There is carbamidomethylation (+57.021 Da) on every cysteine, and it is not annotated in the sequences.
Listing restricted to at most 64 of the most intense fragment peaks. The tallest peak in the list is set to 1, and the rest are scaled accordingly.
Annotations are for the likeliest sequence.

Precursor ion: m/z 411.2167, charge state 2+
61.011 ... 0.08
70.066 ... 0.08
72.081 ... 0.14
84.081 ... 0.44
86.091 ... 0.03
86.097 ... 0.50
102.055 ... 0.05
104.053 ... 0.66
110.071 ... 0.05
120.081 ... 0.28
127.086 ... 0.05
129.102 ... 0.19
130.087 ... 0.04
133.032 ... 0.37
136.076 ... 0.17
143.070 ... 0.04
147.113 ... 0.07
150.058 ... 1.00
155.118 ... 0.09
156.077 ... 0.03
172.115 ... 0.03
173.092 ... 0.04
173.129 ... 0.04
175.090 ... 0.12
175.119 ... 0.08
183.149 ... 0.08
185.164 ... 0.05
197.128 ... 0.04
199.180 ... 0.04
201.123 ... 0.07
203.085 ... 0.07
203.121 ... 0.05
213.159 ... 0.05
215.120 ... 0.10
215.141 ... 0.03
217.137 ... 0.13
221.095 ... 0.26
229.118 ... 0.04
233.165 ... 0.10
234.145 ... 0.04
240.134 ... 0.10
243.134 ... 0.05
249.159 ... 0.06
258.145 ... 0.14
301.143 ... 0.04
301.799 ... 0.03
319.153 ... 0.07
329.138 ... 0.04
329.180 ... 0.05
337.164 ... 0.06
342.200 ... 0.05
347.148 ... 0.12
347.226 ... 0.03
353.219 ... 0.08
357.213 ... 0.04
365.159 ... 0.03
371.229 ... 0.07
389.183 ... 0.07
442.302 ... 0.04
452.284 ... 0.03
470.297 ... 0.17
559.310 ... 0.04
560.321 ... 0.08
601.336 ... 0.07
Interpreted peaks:
150.06 y(1)+ +M
221.10 y(2)+ +A
258.15 b(2)+ +KE
371.23 b(3)+ +I
470.30 b(4)+ +V
601.34 b(5)+ +M
203.09 y(2)-H2O+
240.13 b(2)-H2O+
353.22 b(3)-H2O+
452.28 b(4)-H2O+
442.30 a(4)+
185.16 int(IV-CO)
213.16 int(IV)
215.14 int(EI-CO)
243.13 int(EI)
342.20 int(EIV)
72.08 immonium V
84.08 immonium K-NH3
86.10 immonium L/I
102.06 immonium E
104.05 immonium M
Likeliest peptide: KEIVMAM - good, 95%
Mods: none; Formula: C35H64N8O10S2; Theoretical neutral mass: 820.4187 Da; Precursor mass error: +0.2 ppm; Matched intensity: 55%; Backbone bonds with an ion: 5 of 6

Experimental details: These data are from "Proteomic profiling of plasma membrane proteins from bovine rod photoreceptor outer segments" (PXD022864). Species in the dataset: Bos taurus and Mus musculus. Conditions of this sample: material: retina serial section; section number: 3. Digestion was done with trypsin. Fragmentation was carried out by HCD, with Q Exactive HF as the instrument.